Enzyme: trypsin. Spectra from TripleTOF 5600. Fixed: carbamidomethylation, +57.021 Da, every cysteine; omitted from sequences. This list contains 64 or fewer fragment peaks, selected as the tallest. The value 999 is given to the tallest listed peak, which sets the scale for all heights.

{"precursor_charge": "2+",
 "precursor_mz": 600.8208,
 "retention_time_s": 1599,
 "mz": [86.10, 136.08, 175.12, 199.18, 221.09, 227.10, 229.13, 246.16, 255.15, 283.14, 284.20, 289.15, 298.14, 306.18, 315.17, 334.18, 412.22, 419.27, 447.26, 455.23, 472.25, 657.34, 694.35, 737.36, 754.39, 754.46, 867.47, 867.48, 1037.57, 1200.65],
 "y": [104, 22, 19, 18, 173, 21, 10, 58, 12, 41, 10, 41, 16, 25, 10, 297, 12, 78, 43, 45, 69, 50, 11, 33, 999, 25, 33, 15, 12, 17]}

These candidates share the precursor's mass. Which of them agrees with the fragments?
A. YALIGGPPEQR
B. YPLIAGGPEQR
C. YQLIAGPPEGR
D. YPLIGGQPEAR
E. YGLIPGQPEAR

Answer: E
Series b and y, matched ions: 2 for A, 2 for B, 2 for C, 5 for D and 10 for E.

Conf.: 99%
Peaks accounted for: 754.39 y(7), 334.18 b(3), 221.09 b(2), 86.10 imm. L/I, 419.27 a(4), 472.25 y(4), 246.16 y(2), 657.34 y(6), 455.23 y(4)-NH3, 447.26 b(4), 283.14 int PGQ, 867.47 y(8), 737.36 y(7)-NH3, 306.18 a(3), 136.08 imm. Y, 227.10 int PE, 175.12 y(1), 1200.65 parent, 298.14 int PEA, 1037.57 y(10), 229.13 y(2)-NH3, 284.20 int GLI